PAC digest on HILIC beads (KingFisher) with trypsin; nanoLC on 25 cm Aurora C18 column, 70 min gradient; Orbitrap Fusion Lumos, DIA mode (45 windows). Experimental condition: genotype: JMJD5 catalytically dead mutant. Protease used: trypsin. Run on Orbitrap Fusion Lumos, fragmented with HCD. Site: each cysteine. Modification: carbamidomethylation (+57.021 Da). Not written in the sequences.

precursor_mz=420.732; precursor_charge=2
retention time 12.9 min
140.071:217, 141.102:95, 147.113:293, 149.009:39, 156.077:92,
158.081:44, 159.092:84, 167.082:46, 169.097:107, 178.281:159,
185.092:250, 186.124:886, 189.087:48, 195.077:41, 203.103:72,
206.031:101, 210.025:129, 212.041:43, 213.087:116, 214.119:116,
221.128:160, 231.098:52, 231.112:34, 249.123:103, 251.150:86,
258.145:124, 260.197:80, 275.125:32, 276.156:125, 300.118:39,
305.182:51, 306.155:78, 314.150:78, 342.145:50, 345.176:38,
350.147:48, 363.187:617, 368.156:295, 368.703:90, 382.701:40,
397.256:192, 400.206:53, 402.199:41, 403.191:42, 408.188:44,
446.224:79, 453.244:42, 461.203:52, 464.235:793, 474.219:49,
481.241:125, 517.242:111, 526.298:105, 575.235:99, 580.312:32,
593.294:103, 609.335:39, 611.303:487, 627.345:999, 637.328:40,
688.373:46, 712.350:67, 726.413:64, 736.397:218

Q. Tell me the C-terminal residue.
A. K = lysine.

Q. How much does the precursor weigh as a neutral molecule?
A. The expression (m/z − 1.00728) × 2 evaluates to 839.449 Da.

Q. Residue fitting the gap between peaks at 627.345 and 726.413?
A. With a residue mass of 99.068, valine (V) matches the gap of 99.068.

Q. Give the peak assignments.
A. 147.113 y1 +K, 260.197 y2 +L, 397.256 y3 +H, 526.298 y4 +E, 627.345 y5 +T, 726.413 y6 +V, 214.119 b2 +NV, 609.335 y5-H2O, 186.124 a2, 350.147 int(TEH-H2O), 368.156 int(TEH), 481.241 int(TEHL)

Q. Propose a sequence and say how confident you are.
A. NVTEHLK
Confidence: 99%
Not ruled out: n/a
Further peaks fit a co-eluting peptide: ETFTSEK, 2+, precursor 421.20. Ions: 231.098 b2, 276.156 y2, 363.187 y3, 464.235 y4, 611.303 y5, 712.350 y6